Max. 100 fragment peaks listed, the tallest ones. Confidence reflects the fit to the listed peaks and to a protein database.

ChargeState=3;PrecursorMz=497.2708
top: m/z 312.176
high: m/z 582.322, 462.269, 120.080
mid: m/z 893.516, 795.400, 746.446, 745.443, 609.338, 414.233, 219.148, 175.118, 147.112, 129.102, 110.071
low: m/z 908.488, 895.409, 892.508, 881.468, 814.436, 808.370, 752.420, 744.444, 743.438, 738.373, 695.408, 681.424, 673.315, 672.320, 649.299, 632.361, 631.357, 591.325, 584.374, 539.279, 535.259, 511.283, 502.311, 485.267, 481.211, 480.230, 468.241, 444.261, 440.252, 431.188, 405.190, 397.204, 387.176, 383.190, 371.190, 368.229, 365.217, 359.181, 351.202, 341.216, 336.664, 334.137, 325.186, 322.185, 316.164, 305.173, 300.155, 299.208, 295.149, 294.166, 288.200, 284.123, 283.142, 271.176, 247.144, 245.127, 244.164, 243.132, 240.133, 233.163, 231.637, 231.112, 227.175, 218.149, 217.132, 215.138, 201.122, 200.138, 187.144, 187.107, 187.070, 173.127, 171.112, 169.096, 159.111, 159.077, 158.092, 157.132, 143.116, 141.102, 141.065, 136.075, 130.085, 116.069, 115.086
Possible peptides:
* AKVDPALGEFPFAK - high, 99%
Modifications: none | Elemental formula: C71H108N16O19 | Matched intensity: 42% | Bonds covered: 12 of 13 | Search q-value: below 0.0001 | Protein match: Zinc finger CCHC domain-containing protein 9 (ZCCHC9, Q8N567) | Residues the ladder does not order: A1-K2
Peak assignments: 120.080 [imm(F)], 462.269 [y4+], 582.322 [b6+], 795.400 [y7+], 129.102 [y1-H2O+], 609.338 [y5+], 414.233 [b4+], 147.112 [y1+], 218.149 [y2+], 511.283 [b5+], 316.164 [PFA internal], 365.217 [y3+], 247.144 [b5-H2O++], 130.085 [y1-NH3+], 200.138 [b2+], 908.488 [y8+], 383.190 [VDPA internal], 284.123 [DPA internal], 738.373 [y6+], 334.137 [GEF internal], 231.637 [y4++], 201.122 [y2-NH3+], 881.468 [b9+], 141.102 [b3-H2O++], 695.408 [b7+], 431.188 [GEFP internal], 305.173 [y5++], 300.155 [LGE internal], 371.190 [ALGE internal], 299.208 [b3+], 752.420 [b8+], 468.241 [PALGE internal], 397.204 [b4-NH3+], 444.261 [y4-H2O+]

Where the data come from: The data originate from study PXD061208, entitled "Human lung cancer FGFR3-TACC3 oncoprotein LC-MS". Biological source: Homo sapiens. The sample: strain: A549; material: cell lysate immunoprecipitate; extract: anti-FLAG immunoprecipitation. Peptides were produced with trypsin as the protease. Instrument and fragmentation method: Orbitrap Exploris 480, HCD.